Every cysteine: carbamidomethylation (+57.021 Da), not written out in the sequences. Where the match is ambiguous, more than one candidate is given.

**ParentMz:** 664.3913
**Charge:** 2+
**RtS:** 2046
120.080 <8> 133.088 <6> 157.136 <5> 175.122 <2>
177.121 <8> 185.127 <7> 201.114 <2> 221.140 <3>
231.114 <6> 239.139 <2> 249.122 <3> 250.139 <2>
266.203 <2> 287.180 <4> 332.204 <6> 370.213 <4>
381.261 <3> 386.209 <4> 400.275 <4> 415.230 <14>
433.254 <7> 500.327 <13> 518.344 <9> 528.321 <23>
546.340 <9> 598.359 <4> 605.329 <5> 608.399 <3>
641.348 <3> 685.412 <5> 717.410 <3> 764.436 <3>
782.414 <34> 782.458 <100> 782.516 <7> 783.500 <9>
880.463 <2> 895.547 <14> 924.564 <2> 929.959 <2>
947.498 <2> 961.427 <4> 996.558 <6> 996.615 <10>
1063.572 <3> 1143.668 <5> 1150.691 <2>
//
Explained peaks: 782.458 y(7), 528.321 b(5)-H2O, 895.547 y(8), 415.230 b(4)-H2O, 518.344 a(5), 546.340 b(5), 120.080 imm(F), 185.127 b(2), 433.254 b(4), 231.114 int(FT-H2O), 332.204 b(3), 996.558 y(9), 157.136 a(2), 685.412 y(6), 1143.668 y(10), 598.359 y(5), 386.209 y(3), 249.122 int(FT), 764.436 y(7)-H2O, 175.122 y(1), 924.564 b(9)-H2O
Putative IDs: {"ALFTLPSVINPR": "99%"}
Molecular formula: C62H102N16O16
Error: +1.6 ppm
Explained intensity: 62%
Bonds covered: 8 of 11
Measured neutral mass: 1326.768 Da

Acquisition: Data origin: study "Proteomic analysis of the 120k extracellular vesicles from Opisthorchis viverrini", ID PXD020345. The sample was obtained from Opisthorchis viverrini. Recorded for this sample: material: 120k extracellular vesicles from adult worm excretory/secretory products; medium: RPMI 1640 with 1% glucose; extract: intravesicular cargo proteins (sonication release); fraction: gel slice 2. Peptides were produced with trypsin as the protease. Acquisition was done on TripleTOF 6600.